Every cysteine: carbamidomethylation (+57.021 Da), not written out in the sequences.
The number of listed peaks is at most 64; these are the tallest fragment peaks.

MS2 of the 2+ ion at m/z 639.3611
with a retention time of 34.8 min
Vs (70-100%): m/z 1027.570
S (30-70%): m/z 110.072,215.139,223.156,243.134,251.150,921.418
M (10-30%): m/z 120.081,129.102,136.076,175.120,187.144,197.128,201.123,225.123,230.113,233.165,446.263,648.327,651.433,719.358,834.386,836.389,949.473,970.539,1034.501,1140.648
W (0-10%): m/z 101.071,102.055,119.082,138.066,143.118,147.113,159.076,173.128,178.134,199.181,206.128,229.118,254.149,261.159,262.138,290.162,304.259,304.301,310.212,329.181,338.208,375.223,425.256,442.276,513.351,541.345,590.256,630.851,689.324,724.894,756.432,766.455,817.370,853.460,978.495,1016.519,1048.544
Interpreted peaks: 175.120 [y1], 425.256 [y3], 651.433 [y5], 766.455 [y6], 970.539 [y8], 1027.570 [y9], 1140.648 [y10], 251.150 [b2], 853.460 [b8], 375.223 [y6-NH3++], 290.162 [b3-H2O], 223.156 [a2], 630.851 [precursor-NH3++], 201.123 [int DI-CO], 229.118 [int DI], 110.072 [imm. H], 120.081 [imm. F]
Rank 1: HLGGFDIIHLR
Match confidence: secure, 99%
Chemical formula: C59H92N18O14
From protein: Ribosomal protein RPS4 (TGGT1_207440, A0A125YYJ0)
Observed mass: 1276.708 Da

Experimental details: The sample analysed here came from Toxoplasma gondii GT1. Experimental condition: material: tachyzoites. The proteins were cleaved with trypsin. The instrument used was Q Exactive.